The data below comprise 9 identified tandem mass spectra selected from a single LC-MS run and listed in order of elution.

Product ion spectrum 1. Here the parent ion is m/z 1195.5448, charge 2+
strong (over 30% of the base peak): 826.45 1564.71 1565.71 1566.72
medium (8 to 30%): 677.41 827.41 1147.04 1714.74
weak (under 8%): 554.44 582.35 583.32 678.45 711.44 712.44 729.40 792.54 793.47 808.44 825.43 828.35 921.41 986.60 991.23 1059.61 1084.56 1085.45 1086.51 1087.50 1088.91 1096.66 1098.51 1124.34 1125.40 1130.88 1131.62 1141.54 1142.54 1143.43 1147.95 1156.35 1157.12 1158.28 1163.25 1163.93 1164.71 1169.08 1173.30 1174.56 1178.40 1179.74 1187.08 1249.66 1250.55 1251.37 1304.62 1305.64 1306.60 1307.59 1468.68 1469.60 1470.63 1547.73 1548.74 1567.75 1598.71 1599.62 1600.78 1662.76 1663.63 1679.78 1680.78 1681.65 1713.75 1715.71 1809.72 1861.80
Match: [+304.2071]-GGYEDPYYGYEDFQVGAR (confidence 99%)
Chemical formula: C103[13C]7H149N23[15N]2O35
Assigned peaks:
m/z 582.35: b3+
m/z 583.32: b3+ iso1
m/z 677.41: y6+
m/z 678.45: y6+ iso1
m/z 711.44: b4+
m/z 712.44: b4+ iso1
m/z 792.54: y7+
m/z 793.47: y7+ iso1
m/z 826.45: b5+
m/z 827.41: b5+ iso1
m/z 921.41: y8+
m/z 1086.51: b7+
m/z 1141.54: y10+
m/z 1249.66: b8+
m/z 1250.55: b8+ iso1
m/z 1304.62: y11+
m/z 1306.60: b9+
m/z 1307.59: b9+ iso1
m/z 1547.73: y13-NH3+
m/z 1548.74: y13-NH3+ iso1
m/z 1564.71: y13+
m/z 1598.71: b11+
m/z 1679.78: y14+
m/z 1713.75: b12+

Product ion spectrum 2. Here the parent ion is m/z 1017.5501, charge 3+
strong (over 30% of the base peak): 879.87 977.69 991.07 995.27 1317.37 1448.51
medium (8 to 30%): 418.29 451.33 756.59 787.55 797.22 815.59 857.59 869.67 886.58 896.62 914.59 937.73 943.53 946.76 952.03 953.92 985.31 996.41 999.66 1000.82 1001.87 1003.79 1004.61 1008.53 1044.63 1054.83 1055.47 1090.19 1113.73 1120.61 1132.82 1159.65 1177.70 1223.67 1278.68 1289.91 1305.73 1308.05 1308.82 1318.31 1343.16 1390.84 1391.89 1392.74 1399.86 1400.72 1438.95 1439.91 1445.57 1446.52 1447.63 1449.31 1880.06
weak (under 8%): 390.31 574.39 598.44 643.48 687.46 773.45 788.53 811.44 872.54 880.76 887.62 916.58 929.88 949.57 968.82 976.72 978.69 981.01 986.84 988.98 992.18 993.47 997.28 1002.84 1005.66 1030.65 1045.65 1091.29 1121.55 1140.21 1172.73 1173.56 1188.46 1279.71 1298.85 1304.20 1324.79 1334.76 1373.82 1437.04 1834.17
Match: [+304.2071]-LPEEVATPTTDEEK[+304.2071]DSLIAIDR (confidence 99%)
Chemical formula: C120[13C]14H222N28[15N]4O47
Assigned peaks:
m/z 390.31: a1+
m/z 418.29: b1+
m/z 773.45: b4+
m/z 787.55: y7+
m/z 788.53: y7+ iso1
m/z 797.22: y11++
m/z 872.54: b5+
m/z 943.53: b6+
m/z 995.27: y15-H2O++
m/z 1044.63: b7+
m/z 1045.65: b7+ iso1
m/z 1054.83: y16++
m/z 1090.19: y17++
m/z 1113.73: a8+
m/z 1132.82: b15++
m/z 1223.67: b17-H2O++
m/z 1317.37: y21++
m/z 1324.79: b19++
m/z 1334.76: y9+
m/z 1438.95: b21++

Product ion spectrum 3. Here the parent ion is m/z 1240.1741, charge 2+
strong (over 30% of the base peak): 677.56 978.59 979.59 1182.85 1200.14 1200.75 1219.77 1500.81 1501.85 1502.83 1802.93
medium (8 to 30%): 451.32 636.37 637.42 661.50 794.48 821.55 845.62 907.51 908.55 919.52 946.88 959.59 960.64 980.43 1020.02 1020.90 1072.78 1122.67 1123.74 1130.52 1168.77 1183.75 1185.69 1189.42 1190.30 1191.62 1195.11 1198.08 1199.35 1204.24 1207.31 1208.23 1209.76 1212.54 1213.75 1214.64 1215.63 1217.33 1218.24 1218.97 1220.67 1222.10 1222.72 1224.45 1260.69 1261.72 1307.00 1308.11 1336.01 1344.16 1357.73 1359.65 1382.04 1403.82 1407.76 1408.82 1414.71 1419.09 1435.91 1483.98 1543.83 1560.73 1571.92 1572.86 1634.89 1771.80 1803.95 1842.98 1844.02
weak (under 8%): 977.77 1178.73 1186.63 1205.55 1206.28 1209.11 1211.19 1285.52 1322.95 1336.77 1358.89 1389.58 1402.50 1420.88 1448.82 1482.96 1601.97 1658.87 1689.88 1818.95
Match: [+304.2071]-LQDLAGGIFPEDEIPEK[+304.2071] (confidence 99%)
Chemical formula: C100[13C]14H181N21[15N]4O35
Assigned peaks:
m/z 451.32: y1+
m/z 661.50: b3+
m/z 677.56: y3+
m/z 845.62: b5+
m/z 919.52: y5+
m/z 959.59: b7+
m/z 1072.78: b8+
m/z 1219.77: b9+
m/z 1220.67: b9+ iso1
m/z 1260.69: y8+
m/z 1261.72: y8+ iso1
m/z 1407.76: y9+
m/z 1408.82: y9+ iso1
m/z 1543.83: b12-NH3+
m/z 1634.89: y12+
m/z 1689.88: b13+
m/z 1802.93: b14+
m/z 1803.95: b14+ iso1
m/z 1818.95: y14+

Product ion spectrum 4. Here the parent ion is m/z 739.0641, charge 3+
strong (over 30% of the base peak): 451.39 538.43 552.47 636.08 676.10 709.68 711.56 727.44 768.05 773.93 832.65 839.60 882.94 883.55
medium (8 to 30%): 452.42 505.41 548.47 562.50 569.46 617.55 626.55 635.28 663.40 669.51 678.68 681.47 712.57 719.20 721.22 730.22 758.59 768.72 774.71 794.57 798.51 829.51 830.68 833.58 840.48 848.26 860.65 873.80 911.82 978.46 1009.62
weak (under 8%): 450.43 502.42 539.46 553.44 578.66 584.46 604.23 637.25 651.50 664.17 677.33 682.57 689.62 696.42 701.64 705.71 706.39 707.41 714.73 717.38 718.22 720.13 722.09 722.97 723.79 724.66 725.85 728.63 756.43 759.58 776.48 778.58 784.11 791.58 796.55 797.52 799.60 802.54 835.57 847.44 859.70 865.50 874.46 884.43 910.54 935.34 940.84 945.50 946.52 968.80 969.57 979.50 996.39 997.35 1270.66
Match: [+304.2071]-TYPPFVNFFEMSK[+304.2071] (confidence 90%)
Chemical formula: C94[13C]14H157N17[15N]4O26S
Assigned peaks:
m/z 451.39: y1+
m/z 452.42: y1+ iso1
m/z 505.41: b6++
m/z 538.43: y2+
m/z 539.46: y2+ iso1
m/z 562.50: b7++
m/z 569.46: b2+
m/z 636.08: b8++
m/z 669.51: y3+
m/z 709.68: b9++
m/z 773.93: b10++
m/z 798.51: y4+
m/z 799.60: y4+ iso1
m/z 839.60: b11++
m/z 882.94: b12++
m/z 910.54: b5+
m/z 945.50: y5+
m/z 1009.62: b6+
m/z 1270.66: b8+

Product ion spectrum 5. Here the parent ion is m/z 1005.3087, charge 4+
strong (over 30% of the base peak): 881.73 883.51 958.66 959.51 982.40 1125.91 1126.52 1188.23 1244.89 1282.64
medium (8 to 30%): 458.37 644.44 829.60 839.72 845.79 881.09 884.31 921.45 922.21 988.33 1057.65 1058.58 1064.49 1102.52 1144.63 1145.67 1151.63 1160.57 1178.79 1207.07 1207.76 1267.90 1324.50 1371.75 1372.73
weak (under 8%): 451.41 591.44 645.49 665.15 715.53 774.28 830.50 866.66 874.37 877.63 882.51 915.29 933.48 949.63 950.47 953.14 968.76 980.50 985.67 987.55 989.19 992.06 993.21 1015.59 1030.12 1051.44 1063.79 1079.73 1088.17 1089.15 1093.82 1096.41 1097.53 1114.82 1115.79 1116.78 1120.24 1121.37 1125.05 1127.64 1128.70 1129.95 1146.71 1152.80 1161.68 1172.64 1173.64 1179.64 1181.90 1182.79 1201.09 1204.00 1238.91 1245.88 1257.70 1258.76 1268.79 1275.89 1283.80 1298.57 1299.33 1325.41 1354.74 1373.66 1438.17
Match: [+304.2071]-HVILGTQQFK[+304.2071]PNEFASQINLSVENAWGILR (confidence 99%)
Chemical formula: C171[13C]14H291N45[15N]4O50
Assigned peaks:
m/z 458.37: y4+
m/z 644.44: y5+
m/z 645.49: y5+ iso1
m/z 715.53: y6+
m/z 829.60: y7+
m/z 830.50: y7+ iso1
m/z 845.79: b17+++
m/z 881.09: b10++
m/z 883.51: b18+++
m/z 921.45: b19+++
m/z 958.66: y8+
m/z 959.51: y17++
m/z 988.33: b21+++
m/z 1057.65: y9+
m/z 1125.91: b25+++
m/z 1144.63: y10+
m/z 1145.67: y10+ iso1
m/z 1207.07: b27+++
m/z 1257.70: y11+
m/z 1267.90: b17++
m/z 1324.50: b18++
m/z 1354.74: y12-NH3+
m/z 1371.75: y12+

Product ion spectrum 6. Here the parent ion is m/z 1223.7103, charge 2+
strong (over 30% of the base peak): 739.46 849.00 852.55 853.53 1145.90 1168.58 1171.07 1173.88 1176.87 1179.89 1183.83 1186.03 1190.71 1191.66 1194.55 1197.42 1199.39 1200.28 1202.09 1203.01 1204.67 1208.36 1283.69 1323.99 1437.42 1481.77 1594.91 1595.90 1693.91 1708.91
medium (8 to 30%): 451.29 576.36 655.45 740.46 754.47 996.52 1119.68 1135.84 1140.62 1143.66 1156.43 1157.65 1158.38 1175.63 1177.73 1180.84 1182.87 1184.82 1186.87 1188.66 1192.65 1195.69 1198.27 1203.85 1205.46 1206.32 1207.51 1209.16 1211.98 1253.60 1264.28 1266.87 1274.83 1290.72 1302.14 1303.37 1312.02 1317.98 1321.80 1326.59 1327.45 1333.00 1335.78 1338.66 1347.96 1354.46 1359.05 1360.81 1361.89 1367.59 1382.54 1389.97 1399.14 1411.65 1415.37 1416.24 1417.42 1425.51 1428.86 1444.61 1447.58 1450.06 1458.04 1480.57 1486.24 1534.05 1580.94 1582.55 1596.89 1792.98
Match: [+304.2071]-TGLYLPTSDIDLVVFGK[+304.2071] (confidence 90%)
Chemical formula: C102[13C]14H186N20[15N]4O32
Assigned peaks:
m/z 451.29: y1+
m/z 576.36: b3+
m/z 655.45: y3+
m/z 739.46: b4+
m/z 740.46: b4+ iso1
m/z 754.47: y4+
m/z 852.55: b5+
m/z 853.53: y5+
m/z 1119.68: b8-H2O+
m/z 1194.55: y8+
m/z 1195.69: y8+ iso1
m/z 1594.91: y12+

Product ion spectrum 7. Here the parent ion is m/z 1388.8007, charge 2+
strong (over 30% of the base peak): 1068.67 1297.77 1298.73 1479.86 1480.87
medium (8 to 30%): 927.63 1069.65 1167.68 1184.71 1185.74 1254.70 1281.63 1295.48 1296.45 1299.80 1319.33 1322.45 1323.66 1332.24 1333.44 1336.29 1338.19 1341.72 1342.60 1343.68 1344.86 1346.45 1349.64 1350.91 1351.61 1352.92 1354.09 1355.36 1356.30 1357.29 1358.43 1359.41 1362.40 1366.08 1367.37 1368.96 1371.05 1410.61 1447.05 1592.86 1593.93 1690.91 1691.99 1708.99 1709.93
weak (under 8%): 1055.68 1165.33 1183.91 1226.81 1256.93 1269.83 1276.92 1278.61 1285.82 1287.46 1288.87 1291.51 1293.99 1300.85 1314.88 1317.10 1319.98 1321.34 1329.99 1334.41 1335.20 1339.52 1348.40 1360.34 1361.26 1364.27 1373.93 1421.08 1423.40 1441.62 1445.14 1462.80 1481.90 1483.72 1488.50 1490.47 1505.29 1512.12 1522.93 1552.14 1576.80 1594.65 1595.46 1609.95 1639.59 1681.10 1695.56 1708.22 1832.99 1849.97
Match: [+304.2071]-LGPLLEQEIPQSVPGVQTLLGAGR (confidence 90%)
Chemical formula: C118[13C]7H211N31[15N]2O37
Assigned peaks:
m/z 927.63: b6+
m/z 1055.68: b7+
m/z 1068.67: y11+
m/z 1069.65: y11+ iso1
m/z 1167.68: y12+ or b8-NH3+
m/z 1184.71: b8+
m/z 1185.74: b8+ iso1
m/z 1254.70: y13+
m/z 1269.83: a9+
m/z 1297.77: b9+
m/z 1298.73: b9+ iso1
m/z 1462.80: y15-NH3+
m/z 1479.86: y15+
m/z 1480.87: y15+ iso1
m/z 1522.93: b11+
m/z 1592.86: y16+ or b12-NH3+
m/z 1609.95: b12+
m/z 1690.91: b13-H2O+
m/z 1708.99: b13+
m/z 1709.93: b13+ iso1
m/z 1832.99: y18-NH3+
m/z 1849.97: y18+

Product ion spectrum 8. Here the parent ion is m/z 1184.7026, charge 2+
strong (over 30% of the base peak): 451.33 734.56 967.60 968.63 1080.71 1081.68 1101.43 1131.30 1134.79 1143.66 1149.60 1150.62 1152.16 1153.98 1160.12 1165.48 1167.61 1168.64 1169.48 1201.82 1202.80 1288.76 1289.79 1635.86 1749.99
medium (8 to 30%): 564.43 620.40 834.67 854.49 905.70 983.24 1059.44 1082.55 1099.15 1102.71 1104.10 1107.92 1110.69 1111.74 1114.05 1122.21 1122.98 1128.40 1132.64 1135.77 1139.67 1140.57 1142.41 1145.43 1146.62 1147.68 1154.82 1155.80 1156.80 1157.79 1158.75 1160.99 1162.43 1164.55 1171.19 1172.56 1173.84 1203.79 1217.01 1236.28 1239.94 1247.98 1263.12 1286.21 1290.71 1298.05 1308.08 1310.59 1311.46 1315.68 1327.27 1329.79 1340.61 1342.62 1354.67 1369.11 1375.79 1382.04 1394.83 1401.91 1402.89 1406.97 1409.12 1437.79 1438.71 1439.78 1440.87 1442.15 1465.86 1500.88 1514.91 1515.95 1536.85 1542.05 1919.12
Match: [+304.2071]-SLDSFLLSPEAAVGLLK[+304.2071] (confidence 90%)
Chemical formula: C97[13C]14H184N20[15N]4O31
Assigned peaks:
m/z 451.33: y1+
m/z 564.43: y2+
m/z 620.40: b3+
m/z 734.56: y4+
m/z 854.49: b5+
m/z 967.60: b6+
m/z 968.63: b6+ iso1
m/z 1080.71: b7+
m/z 1081.68: b7+ iso1
m/z 1139.67: a8+
m/z 1167.61: b8+
m/z 1168.64: b8+ iso1
m/z 1201.82: y9+
m/z 1288.76: y10+
m/z 1375.79: b10-H2O+
m/z 1401.91: y11+
m/z 1514.91: y12+

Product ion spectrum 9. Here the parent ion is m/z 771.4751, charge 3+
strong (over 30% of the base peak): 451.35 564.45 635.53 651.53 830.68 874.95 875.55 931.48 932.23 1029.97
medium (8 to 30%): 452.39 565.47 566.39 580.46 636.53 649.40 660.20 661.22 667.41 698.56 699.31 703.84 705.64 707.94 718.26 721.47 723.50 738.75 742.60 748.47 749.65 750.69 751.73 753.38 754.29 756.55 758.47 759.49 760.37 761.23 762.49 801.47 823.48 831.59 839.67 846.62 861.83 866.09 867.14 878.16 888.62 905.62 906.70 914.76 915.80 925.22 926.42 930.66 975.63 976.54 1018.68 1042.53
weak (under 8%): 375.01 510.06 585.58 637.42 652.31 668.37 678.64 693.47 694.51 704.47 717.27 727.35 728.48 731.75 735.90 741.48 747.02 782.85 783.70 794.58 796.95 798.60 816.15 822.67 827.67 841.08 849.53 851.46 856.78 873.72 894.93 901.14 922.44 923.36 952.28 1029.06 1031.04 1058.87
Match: [+304.2071]-LGMLSVLSTLSGTIAIK[+304.2071] (confidence 99%)
Chemical formula: C92[13C]14H188N20[15N]4O29S
Assigned peaks:
m/z 451.35: y1+
m/z 452.39: y1+ iso1
m/z 564.45: y2+
m/z 565.47: y2+ iso1
m/z 635.53: y3+
m/z 636.53: y3+ iso1
m/z 651.53: b10-H2O++
m/z 748.47: y4+
m/z 749.65: y4+ iso1
m/z 830.68: b14-H2O++
m/z 839.67: b14++
m/z 849.53: y5+
m/z 874.95: b15++
m/z 905.62: b6+
m/z 906.70: y6+
m/z 931.48: b16++
m/z 975.63: y7-H2O+
m/z 1018.68: b7+

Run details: The sample under study is from Homo sapiens. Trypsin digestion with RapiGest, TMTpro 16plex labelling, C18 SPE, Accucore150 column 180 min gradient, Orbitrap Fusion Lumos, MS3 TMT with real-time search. The sample: strain: HEK293T; material: cultured cells; extract: AHA-labelled newly synthesized proteins, streptavidin enrichment. For digestion, trypsin was used. The measurements used Orbitrap Fusion Lumos as the mass spectrometer and CID for fragmentation. Fragment masses are of low resolution, good to about 0.5 m/z.